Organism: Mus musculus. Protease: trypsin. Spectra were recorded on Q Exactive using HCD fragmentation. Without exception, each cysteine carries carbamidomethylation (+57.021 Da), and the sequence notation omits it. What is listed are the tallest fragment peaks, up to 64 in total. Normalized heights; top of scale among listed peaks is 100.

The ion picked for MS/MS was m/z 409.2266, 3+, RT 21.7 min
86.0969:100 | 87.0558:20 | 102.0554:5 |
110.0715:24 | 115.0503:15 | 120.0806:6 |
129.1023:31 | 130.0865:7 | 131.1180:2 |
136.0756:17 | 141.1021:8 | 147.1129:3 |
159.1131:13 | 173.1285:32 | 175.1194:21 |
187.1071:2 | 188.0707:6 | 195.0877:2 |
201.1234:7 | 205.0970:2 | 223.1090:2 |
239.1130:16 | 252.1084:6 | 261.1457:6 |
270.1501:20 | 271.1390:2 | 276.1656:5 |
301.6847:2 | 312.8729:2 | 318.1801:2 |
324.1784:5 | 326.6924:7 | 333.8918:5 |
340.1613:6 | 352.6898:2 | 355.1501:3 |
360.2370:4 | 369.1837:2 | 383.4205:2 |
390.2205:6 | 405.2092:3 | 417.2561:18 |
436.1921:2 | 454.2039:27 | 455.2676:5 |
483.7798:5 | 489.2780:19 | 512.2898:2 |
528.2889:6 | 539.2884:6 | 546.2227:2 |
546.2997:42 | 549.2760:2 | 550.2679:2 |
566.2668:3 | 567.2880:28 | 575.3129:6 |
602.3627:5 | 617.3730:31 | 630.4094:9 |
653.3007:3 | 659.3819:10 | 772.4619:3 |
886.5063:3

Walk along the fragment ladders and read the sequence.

Precursor: m/z 409.2266; charge: 3+; neutral mass: 1224.658 Da.

Stepping through the y ions from the C-terminus, beginning from water plus a proton (19.018):
y1 175.1194: +156.1016 = R
y? 417.2561: +242.1367 = a mass that would fit E + L/I, or K + N
y? 546.2997: +129.0436 = E
y? 659.3819: +113.0822 = L/I
y? 772.4619: +113.0800 = L/I
y? 886.5063: +114.0444 = N
End of the y ladder to MH+: 339.16 = an unresolved gap

From a start of one proton (1.007), the b ions read from the N-terminal end:
b? 340.1613: +339.1540 = an unresolved gap
b? 454.2039: +114.0426 = N
b? 567.2880: +113.0841 = L/I

Result: [339.1540 Da]NLLE[242.1367 Da]R, incomplete where a mass is shown. L = Leu or Ile.

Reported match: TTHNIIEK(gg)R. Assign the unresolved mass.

The gap of 339.1540 is TTH, calculated 339.154.
The gap of 242.1367 is K(gg), calculated 242.138.
Whole peptide: calculated 1224.657 Da, measured 1224.658.

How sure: 99%
Assignments:
175.1194  y1
417.2561  y2
546.2997  y3
659.3819  y4
772.4619  y5
886.5063  y6
512.2898  y7²⁺
340.1613  b3
454.2039  b4
567.2880  b5
405.2092  b7²⁺
528.2889  y3-H2O
436.1921  b4-H2O
549.2760  b5-H2O
550.2679  b5-NH3
239.1130  internal TH
252.1084  internal HN
86.0969  imm L/I
87.0558  imm N
102.0554  imm E
110.0715  imm H